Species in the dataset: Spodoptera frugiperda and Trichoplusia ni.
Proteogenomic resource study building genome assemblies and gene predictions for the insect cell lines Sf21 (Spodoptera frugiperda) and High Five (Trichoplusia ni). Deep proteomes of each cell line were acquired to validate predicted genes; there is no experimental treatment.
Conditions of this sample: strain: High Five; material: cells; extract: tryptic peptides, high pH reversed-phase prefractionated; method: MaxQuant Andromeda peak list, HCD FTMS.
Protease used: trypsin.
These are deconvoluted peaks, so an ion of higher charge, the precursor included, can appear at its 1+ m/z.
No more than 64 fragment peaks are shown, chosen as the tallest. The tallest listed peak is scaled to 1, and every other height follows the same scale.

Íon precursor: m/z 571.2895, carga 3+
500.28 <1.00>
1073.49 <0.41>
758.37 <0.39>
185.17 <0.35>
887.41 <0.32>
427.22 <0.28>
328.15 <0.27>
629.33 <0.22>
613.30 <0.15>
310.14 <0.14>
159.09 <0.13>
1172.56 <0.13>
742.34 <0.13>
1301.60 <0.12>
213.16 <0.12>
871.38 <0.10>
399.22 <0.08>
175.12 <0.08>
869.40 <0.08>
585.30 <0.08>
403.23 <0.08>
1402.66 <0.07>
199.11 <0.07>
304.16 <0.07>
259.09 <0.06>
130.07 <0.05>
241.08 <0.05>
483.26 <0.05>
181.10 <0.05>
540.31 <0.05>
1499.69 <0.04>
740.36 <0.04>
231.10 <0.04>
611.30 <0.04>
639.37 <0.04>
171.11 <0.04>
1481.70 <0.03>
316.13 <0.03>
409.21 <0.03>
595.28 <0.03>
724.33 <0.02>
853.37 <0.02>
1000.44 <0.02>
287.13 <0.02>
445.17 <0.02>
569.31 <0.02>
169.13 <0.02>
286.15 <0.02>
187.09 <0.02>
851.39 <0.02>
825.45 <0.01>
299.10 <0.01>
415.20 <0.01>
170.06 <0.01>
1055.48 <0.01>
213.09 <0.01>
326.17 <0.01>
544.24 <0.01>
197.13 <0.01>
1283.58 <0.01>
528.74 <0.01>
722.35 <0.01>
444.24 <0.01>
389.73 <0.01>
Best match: LVPTEVWEEEPVER
Estimated confidence: 99%
Modified residues: none
Molecular formula: C77H118N18O26
Precursor mass error: +0.1 ppm
Matched intensity: 90%
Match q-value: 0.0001
Measured neutral mass: 1710.847 Da
Labelled peaks: y4 = 500.28; y8 = 1073.49; y6 = 758.37; a2 = 185.17; y7 = 887.41; internal VPTE = 427.22; internal PTE = 328.15; y5 = 629.33; internal PTEVW = 613.30; internal PTE-H2O = 310.14; immonium W = 159.09; y9 = 1172.56; internal PTEVWE = 742.34; y10 = 1301.60; b2 = 213.16; y1 = 175.12; y7-H2O = 869.40; y3 = 403.23; y11 = 1402.66; internal PT = 199.11; y2 = 304.16; internal EE = 259.09; internal EE-H2O = 241.08; y4-NH3 = 483.26; internal PT-H2O = 181.10; b5 = 540.31; y12 = 1499.69; y6-H2O = 740.36; internal TE = 231.10; b6 = 639.37; internal PT-CO = 171.11; y12-H2O = 1481.70; internal WE = 316.13; y2-NH3 = 287.13; internal WEE = 445.17; internal VP-CO = 169.13; y2-H2O = 286.15; b7 = 825.45; internal EVW = 415.20; y8-H2O = 1055.48; internal TE-H2O = 213.09; internal EPV = 326.17; internal EVWE = 544.24; internal VP = 197.13; y8-NH3^2 = 528.74